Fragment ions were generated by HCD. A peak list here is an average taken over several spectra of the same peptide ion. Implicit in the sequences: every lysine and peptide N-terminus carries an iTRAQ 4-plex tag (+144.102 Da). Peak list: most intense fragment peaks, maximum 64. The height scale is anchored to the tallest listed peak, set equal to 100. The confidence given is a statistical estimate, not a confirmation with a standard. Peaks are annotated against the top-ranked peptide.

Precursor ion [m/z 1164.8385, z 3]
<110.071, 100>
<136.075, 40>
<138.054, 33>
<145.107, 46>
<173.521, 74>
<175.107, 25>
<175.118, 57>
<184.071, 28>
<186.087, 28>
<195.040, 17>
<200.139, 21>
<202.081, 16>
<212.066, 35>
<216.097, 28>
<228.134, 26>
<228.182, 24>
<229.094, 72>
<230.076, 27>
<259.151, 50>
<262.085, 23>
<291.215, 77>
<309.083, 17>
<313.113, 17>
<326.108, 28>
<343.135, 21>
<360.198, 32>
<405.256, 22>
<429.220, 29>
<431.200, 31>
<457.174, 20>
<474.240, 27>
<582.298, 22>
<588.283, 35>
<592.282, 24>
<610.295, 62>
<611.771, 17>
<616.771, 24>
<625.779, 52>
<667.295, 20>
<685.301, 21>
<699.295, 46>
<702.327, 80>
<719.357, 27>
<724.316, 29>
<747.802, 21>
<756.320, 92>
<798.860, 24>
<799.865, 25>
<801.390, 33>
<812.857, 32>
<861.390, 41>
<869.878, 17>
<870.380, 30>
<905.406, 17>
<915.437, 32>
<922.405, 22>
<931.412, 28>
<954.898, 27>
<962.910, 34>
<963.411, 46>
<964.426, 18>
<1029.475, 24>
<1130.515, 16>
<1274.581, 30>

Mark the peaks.
175.118: y1 +R
360.198: y3 +AN
474.240: y4 +N
588.283: y5 +N
702.327: y6 +N
801.390: y7 +V
915.437: y8 +N
1029.475: y9 +N
1130.515: y10 +T
1274.581: y12 +GS
259.151: b1 +N
610.295: b4 +STY
861.390: b6 +HN
431.200: b6++
625.779: b10++
699.295: b11++ +M(ox)
756.320: b12++ +N
812.857: b13++ +I
869.878: b14++ +N
905.406: b15++ +A
962.910: b16++ +D
685.301: y6-NH3
429.220: b3-H2O
592.282: b4-H2O
616.771: b10-H2O++
747.802: b12-NH3++
582.298: a4
184.071: int NS-H2O
186.087: int NA
200.139: int NI-CO
202.081: int NS
216.097: int TN
228.134: int NI
229.094: int NN
262.085: int NM(ox)
343.135: int NNN
110.071: Imm-H
136.075: Imm-Y
145.107: whole tag
870.380: b14++ isotope
963.411: b16++ isotope

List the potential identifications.
NSTYHNSTSNM(ox)NINADMYGSTNNVNNNANR
Chance of being right: 99%

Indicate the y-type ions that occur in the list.
y1, y3, y4, y5, y6, y7, y8, y9, y10 and y12.

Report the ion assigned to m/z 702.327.
The annotation at m/z 702.327 is y6, which stands for the last 6 residues (NNNANR), charge 1+.